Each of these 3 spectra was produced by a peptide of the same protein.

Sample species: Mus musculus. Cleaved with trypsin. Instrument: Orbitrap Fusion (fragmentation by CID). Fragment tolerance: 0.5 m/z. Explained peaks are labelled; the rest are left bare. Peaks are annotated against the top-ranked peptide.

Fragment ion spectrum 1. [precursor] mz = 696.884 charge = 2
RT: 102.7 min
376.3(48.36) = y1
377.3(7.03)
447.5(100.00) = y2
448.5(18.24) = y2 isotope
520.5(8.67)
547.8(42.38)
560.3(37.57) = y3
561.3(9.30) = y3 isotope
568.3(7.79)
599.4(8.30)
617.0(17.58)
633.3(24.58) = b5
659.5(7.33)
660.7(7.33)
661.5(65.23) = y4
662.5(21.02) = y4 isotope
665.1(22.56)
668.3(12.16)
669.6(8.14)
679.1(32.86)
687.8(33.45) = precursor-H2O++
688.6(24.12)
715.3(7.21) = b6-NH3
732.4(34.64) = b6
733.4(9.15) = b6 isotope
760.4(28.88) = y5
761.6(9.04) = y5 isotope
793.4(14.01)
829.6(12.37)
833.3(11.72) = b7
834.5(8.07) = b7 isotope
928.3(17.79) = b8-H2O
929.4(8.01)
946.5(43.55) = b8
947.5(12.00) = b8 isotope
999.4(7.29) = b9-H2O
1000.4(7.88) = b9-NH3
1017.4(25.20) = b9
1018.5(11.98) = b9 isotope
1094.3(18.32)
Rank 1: M[+15.9949]QEDLVTLAK[+229.1629]
Reliability: 99%
Other possibilities: none found

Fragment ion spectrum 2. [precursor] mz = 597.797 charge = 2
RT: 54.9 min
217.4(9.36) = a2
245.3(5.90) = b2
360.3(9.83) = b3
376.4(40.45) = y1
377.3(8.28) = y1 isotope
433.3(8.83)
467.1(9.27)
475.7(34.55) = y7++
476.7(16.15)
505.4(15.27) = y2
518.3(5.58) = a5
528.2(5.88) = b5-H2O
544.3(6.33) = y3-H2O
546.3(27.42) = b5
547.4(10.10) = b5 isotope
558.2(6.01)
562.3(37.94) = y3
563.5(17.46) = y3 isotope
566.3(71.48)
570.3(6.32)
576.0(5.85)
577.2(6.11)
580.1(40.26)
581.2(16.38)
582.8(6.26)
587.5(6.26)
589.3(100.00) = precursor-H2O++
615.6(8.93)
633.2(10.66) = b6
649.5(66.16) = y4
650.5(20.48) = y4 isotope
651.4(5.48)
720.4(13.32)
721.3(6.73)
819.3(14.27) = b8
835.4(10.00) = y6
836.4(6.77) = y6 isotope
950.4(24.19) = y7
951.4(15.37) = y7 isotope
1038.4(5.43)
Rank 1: MIDGESGEK[+229.1629]
Reliability: 99%
Other possibilities: none found

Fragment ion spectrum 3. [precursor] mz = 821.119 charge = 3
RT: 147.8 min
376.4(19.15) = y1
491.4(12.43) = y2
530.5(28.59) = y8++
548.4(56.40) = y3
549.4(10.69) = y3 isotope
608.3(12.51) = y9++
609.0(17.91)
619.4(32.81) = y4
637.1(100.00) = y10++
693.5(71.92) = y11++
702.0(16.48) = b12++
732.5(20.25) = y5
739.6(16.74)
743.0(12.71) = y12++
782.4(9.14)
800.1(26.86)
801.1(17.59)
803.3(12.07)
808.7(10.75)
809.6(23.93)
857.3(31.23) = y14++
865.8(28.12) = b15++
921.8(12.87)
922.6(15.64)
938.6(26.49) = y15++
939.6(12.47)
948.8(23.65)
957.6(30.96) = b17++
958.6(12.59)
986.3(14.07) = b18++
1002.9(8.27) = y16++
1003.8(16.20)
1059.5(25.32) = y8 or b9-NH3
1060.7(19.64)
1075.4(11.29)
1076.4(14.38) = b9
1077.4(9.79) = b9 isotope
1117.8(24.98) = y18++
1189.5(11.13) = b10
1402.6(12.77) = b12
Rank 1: INTQEYLDVLGRPMVLAGDK[+229.1629]
Reliability: 99%
Other possibilities: none found

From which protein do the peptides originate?
Voltage-dependent calcium channel subunit alpha-2/delta-1 (Cacna2d1, O08532).

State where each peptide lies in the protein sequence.
MQEDLVTLAK (40-49), INTQEYLDVLGRPMVLAGDK (421-440), MIDGESGEK (578-586).

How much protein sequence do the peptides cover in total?
4% coverage, from 39 of 1103 residues.